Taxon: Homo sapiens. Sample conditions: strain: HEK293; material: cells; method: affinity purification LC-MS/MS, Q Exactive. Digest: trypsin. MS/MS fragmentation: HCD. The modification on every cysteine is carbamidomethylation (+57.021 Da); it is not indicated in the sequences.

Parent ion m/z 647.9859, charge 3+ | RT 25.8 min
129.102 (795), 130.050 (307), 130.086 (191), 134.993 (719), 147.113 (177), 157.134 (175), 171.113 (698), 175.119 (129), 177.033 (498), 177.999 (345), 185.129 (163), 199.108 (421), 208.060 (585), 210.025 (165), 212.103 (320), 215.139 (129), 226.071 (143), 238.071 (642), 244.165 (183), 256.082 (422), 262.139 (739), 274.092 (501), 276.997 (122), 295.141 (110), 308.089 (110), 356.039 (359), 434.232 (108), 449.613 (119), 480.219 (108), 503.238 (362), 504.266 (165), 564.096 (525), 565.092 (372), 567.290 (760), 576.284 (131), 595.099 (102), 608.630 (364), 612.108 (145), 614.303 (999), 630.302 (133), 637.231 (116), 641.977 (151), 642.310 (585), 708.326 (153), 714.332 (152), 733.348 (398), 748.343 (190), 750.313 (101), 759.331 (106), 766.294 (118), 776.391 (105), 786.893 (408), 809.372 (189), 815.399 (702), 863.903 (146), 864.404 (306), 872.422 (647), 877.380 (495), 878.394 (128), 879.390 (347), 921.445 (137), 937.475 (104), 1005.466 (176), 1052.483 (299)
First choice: TPNGPNIDKKEEDLEDK
Reliability: 99%
PTMs: none; Calculated monoisotopic mass: 1940.9327 Da; Matched intensity: 48%; Protein match: Heat shock protein 105 kDa (HSPH1, Q92598); Protein's organism: Homo sapiens
Peak assignments: 147.113 y1 | 262.139 y2 | 504.266 y4 | 748.343 y6 | 877.380 y7 | 1005.466 y8 | 503.238 y8 2+ | 567.290 y9 2+ | 786.893 y13 2+ | 815.399 y14 2+ | 872.422 y15 2+ | 614.303 y16 3+ | 199.108 b2 | 809.372 b8 | 937.475 b9 | 776.391 b14 2+ | 129.102 y1-H2O | 130.086 y1-NH3 | 863.903 y15-NH3 2+ | 295.141 b3-H2O | 171.113 a2 | 641.977 prec-H2O 3+ | 642.310 prec-NH3 3+ | 480.219 internal-PNGPN